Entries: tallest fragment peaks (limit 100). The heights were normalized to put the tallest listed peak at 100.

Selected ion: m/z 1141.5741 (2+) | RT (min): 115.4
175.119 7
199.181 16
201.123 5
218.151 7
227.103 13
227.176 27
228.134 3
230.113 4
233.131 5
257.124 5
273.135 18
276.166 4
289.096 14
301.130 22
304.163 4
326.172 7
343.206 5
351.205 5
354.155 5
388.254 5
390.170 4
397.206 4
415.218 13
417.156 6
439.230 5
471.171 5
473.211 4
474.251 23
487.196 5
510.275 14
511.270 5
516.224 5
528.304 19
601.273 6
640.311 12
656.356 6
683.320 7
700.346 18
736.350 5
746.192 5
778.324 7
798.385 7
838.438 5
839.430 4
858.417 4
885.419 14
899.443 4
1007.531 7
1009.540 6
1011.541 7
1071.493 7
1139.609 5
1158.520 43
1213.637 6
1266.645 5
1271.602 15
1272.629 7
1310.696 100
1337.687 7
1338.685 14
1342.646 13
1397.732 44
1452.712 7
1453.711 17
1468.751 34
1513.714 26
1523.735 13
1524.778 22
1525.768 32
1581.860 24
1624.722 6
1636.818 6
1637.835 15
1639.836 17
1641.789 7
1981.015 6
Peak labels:
199.181,a2
227.176,b2
230.113,internal AGT
351.205,y3
415.218,internal ISDV
640.311,y6
798.385,y8
885.419,y9
1011.541,b10
1071.493,y10
1158.520,y11
1271.602,y12
1342.646,y13
1397.732,b13
1513.714,y15
1624.722,y16-NH3
1641.789,y16
Call: ILISDVQGNAISWSSAGTMGFK 0.99
Formula: C101H160N26O32S
Calculated mass: 2281.1413 Da
Precursor mass error: -3.3 ppm
Matched intensity: 29%
Cleavages seen: 11 of 21
Organism: Paracoccus denitrificans
Measured neutral mass: 2281.134 Da

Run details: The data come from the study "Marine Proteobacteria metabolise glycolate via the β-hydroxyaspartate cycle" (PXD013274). Source species: Paracoccus denitrificans PD1222. Sample conditions: strain: PD1222; material: cells; time: mid-exponential phase; extract: SDS lysate, tryptic peptides (SP3). For digestion, trypsin was used. Data acquired on Q Exactive.